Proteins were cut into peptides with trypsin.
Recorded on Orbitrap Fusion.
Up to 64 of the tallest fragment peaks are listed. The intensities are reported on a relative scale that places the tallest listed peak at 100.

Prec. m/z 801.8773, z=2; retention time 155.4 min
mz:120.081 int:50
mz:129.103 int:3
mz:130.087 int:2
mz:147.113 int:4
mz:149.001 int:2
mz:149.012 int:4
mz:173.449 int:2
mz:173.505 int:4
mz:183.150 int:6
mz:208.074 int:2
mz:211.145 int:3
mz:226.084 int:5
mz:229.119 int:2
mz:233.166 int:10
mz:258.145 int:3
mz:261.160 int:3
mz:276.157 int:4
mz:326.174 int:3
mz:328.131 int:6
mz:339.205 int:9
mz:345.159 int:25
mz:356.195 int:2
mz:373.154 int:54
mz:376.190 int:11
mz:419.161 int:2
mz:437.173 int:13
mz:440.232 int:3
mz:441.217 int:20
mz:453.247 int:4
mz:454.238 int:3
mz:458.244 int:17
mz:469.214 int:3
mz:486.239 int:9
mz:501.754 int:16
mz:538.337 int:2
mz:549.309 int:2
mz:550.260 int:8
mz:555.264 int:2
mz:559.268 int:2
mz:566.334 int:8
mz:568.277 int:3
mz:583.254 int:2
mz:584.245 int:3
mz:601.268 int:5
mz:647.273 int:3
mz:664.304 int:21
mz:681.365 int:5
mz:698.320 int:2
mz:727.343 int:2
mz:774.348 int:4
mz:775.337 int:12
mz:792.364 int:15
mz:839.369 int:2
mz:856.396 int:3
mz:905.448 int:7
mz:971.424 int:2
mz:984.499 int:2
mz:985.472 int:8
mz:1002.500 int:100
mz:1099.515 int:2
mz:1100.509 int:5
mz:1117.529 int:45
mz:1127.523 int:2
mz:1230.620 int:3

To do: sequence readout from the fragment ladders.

A neutral mass of 1601.740 Da follows from the precursor at m/z 801.8773 with charge 2+.

In the y series, reading runs from the C-terminus and begins at water plus a proton (19.018):
y1 147.113: +128.095 = K
y2 276.157: +129.044 = E
y3 437.173: +161.016 = C(+58.01)
y4 550.260: +113.087 = L/I
y5 664.304: +114.044 = N
y6 792.364: +128.060 = Q
y7 905.448: +113.084 = L/I
y8 1002.500: +97.052 = P
y9 1117.529: +115.029 = D
y10 1230.620: +113.091 = L/I
Subtracting the last y ion from MH+: 372.13 = an open gap

b ladder from the N-terminus, baseline proton = 1.007:
b? 226.084: +225.077 = an open gap
b? 373.154: +147.070 = F
b? 486.239: +113.085 = L/I
b? 601.268: +115.029 = D
b? 698.320: +97.052 = P

Result: [225.077 Da]FLDPLQNLC(+58.01)EK, incomplete where a mass is shown. Read L as L or I.

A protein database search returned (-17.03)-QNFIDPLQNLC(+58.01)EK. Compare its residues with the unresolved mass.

225.077 Da is (-17.03)-QN, whose residues add up to 225.075.
Its calculated mass is 1601.740 Da, and the precursor gives 1601.740.

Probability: 99%
Identified fragments:
| m/z | ion |
|---|---|
| 147.11 | y1 |
| 276.16 | y2 |
| 437.17 | y3 |
| 550.26 | y4 |
| 664.30 | y5 |
| 792.36 | y6 |
| 905.45 | y7 |
| 1002.50 | y8 |
| 501.75 | y8²⁺ |
| 1117.53 | y9 |
| 559.27 | y9²⁺ |
| 1230.62 | y10 |
| 226.08 | b2 |
| 373.15 | b3 |
| 486.24 | b4 |
| 601.27 | b5 |
| 698.32 | b6 |
| 129.10 | y1-H2O |
| 130.09 | y1-NH3 |
| 258.15 | y2-H2O |
| 419.16 | y3-H2O |
| 647.27 | y5-NH3 |
| 774.35 | y6-H2O |
| 775.34 | y6-NH3 |
| 984.50 | y8-H2O |
| 985.47 | y8-NH3 |
| 1099.52 | y9-H2O |
| 1100.51 | y9-NH3 |
| 208.07 | b2-H2O |
| 469.21 | b4-NH3 |
| 583.25 | b5-H2O |
| 584.25 | b5-NH3 |
| 345.16 | a3 |
| 458.24 | a4 |
| 183.15 | internal PL-CO |
| 211.15 | internal PL |
| 229.12 | internal ID |
| 233.17 | internal FI-CO |
| 261.16 | internal FI |
| 326.17 | internal IDP |
| 339.21 | internal PLQ |
| 356.20 | internal LQN |
| 376.19 | internal FID |
| 453.25 | internal PLQN |
| 566.33 | internal PLQNL |
| 120.08 | immonium F |